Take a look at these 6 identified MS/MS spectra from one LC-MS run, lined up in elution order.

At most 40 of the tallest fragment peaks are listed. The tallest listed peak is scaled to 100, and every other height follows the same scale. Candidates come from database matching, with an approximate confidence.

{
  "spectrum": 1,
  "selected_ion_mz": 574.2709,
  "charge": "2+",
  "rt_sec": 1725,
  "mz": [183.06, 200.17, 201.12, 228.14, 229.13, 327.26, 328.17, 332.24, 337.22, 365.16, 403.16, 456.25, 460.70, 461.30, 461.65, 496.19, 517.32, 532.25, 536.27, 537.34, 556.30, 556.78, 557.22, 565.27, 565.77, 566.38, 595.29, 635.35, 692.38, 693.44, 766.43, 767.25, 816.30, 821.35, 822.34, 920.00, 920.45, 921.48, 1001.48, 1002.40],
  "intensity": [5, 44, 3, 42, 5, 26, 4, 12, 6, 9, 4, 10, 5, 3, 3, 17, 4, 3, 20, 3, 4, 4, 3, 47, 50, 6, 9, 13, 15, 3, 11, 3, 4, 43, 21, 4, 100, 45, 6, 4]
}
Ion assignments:
y3 +GQK 332.24
y4 +A 403.16
y5 +E 532.25
y6 +C(cam) 692.38
y7 +E 821.35
y8 +V 920.45
y8 2+ 460.70
y9 2+ +I 517.32
b2 +NI 228.14
b3 +V 327.26
b4 +E 456.25
b7 +C(cam)EA 816.30
b9 +GQ 1001.48
a2 200.17
parent-H2O 2+ 565.27
y6 isotope 693.44
y7 isotope 822.34
y8 isotope 921.48
b9 isotope 1002.40
Plausible peptides: {"NIVEC(cam)EAGQK": 0.99}
Calculated monoisotopic mass: 1146.5339 Da
Source protein: Inorganic diphosphatase (AB1Y20_015178, A0AB34JZM8)
Measured neutral mass: 1146.527 Da

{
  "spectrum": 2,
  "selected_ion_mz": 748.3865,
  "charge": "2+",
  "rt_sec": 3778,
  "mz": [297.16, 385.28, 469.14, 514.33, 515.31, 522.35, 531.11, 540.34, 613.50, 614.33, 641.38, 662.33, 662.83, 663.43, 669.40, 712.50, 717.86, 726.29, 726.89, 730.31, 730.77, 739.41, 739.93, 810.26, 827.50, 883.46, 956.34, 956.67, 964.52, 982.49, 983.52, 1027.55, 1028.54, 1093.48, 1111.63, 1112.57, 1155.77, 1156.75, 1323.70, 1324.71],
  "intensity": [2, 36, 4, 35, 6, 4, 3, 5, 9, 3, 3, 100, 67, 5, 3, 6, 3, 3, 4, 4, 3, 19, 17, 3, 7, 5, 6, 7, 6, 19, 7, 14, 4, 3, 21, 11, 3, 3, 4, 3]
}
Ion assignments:
y3 +PIR 385.28
y4 +E 514.33
y5 +V 613.50
y6 +V 712.50
y7 +D 827.50
y8 +E 956.67
y9 +A 1027.55
y10 +Q 1155.77
y12 +PA 1323.70
y12 2+ 662.33
b5 469.14
b6 +A 540.34
b7 +E 669.40
b9 +DV 883.46
b10 +V 982.49
b11 +E 1111.63
b6-H2O 522.35
b10-H2O 964.52
b11-H2O 1093.48
a7 641.38
parent-H2O 2+ 739.41
y4 isotope 515.31
y5 isotope 614.33
b10 isotope 983.52
y9 isotope 1028.54
b11 isotope 1112.57
y12 isotope 1324.71
Plausible peptides: {"ATPAQAEDVVEPIR": 0.99}
Calculated monoisotopic mass: 1494.7678 Da
Source protein: Dihydrolipoamide acetyltransferase component of pyruvate dehydrogenase complex (AB1Y20_007588, A0AB34IVB1)
Measured neutral mass: 1494.758 Da

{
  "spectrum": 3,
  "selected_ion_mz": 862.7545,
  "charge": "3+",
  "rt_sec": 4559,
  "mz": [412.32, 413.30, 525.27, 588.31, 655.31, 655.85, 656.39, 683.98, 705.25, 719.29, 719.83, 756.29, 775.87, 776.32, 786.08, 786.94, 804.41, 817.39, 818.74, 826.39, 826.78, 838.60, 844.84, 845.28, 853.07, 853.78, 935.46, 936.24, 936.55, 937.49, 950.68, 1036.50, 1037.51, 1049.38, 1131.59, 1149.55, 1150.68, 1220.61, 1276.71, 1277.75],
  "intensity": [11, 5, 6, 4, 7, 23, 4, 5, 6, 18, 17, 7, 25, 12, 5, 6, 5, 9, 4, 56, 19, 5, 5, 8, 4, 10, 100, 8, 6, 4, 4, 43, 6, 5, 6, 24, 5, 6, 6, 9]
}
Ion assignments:
y8 935.46
y9 +T 1036.50
y10 +L 1149.55
y12 +GA 1277.75
b10 1049.38
b10 2+ 525.27
b12 2+ +IM(ox) 655.31
b13 2+ +G 683.98
b14 2+ +A 719.29
b15 2+ +L 775.87
b16 2+ +T 826.39
y10-H2O 1131.59
b8-H2O 2+ 412.32
b16-H2O 2+ 817.39
y9 isotope 1037.51
y10 isotope 1150.68
Plausible peptides: {"LVAYHEAGHAIM(ox)GALTPDYDQVAK": 0.90}
Calculated monoisotopic mass: 2585.2584 Da
Source protein: AAA+ ATPase domain-containing protein (AB1Y20_006266, A0AB34J1D8)
Measured neutral mass: 2585.242 Da

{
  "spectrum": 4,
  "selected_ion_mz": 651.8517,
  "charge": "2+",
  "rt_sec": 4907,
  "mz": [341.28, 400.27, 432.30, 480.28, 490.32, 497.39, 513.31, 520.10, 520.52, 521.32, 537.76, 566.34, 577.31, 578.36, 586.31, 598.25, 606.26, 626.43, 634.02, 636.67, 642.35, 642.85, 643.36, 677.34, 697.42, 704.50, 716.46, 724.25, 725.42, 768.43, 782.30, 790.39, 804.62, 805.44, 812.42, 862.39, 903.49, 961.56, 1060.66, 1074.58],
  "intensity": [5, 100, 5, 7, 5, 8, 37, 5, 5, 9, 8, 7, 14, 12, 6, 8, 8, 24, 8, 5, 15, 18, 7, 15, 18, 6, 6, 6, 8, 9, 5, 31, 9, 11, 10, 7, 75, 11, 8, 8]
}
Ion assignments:
y4 400.27
y5 +I 513.31
y6 +L 626.43
y7 +A 697.42
y8 +A 768.43
y10 +EY 1060.66
b5 606.26
b6 +A 677.34
b7 +L 790.39
b8 +I 903.49
y11-H2O 2+ 586.31
parent-H2O 2+ 642.85
Plausible peptides: {"IEEYAALIPAGR": 0.99}
Calculated monoisotopic mass: 1301.6980 Da
Measured neutral mass: 1301.689 Da

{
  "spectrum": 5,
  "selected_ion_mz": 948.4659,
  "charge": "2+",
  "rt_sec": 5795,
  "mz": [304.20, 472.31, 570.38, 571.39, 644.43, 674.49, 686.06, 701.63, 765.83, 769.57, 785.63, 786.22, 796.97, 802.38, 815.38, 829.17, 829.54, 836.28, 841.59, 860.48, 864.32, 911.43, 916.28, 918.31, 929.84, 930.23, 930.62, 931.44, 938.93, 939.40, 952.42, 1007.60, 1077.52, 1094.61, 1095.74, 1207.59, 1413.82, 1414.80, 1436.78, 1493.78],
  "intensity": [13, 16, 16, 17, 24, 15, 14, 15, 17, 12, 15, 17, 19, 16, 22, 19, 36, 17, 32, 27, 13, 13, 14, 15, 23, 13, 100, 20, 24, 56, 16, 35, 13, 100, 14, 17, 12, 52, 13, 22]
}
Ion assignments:
y4 472.31
y6 +TA 644.43
y8 +SE 860.48
y9 +F 1007.60
y10 +S 1094.61
y11 +I 1207.59
y13 +ND 1436.78
y14 +G 1493.78
y15 2+ +V 796.97
b3 +ESS 304.20
b8 802.38
y10-NH3 1077.52
parent-H2O 2+ 939.40
y10 isotope 1095.74
Plausible peptides: {"ESSVGNDISFSETAIALR": 0.99}
Calculated monoisotopic mass: 1894.9272 Da
Source protein: Nucleoside diphosphate kinase, mitochondrial (AB1Y20_022949, A0AB34JCN9)
Measured neutral mass: 1894.917 Da

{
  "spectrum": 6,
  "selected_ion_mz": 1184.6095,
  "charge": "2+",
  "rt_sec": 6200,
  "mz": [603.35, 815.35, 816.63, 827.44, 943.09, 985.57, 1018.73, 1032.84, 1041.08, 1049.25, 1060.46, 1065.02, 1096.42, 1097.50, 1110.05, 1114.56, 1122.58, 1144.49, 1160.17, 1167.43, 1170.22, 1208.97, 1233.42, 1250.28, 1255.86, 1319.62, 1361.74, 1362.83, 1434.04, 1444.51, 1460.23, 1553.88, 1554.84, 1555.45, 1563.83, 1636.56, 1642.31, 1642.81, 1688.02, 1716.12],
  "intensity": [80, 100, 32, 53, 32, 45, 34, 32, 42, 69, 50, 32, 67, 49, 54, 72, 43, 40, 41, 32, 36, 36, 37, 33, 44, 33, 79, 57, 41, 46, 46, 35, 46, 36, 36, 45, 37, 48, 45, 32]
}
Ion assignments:
y5 603.35
y7 +PD 815.35
y9 +GL 985.57
b14 1553.88
Plausible peptides: {"VLEEALKDELDQGLPDSEVLR": 0.90}
Calculated monoisotopic mass: 2367.2169 Da
Source protein: Ubiquitin-like domain-containing protein (AB1Y20_005040, A0AB34J318)
Measured neutral mass: 2367.204 Da

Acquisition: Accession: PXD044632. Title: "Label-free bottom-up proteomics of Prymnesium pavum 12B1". Biological source: Prymnesium parvum. Sample details: strain: 12B1; material: lyophilized cell pellet; extract: tryptic peptides (urea/SDS lysate). The protein sample was treated with trypsin for digestion. Spectra from Orbitrap Fusion, fragmentation method CID. Fragment m/z values are accurate only to about 0.5.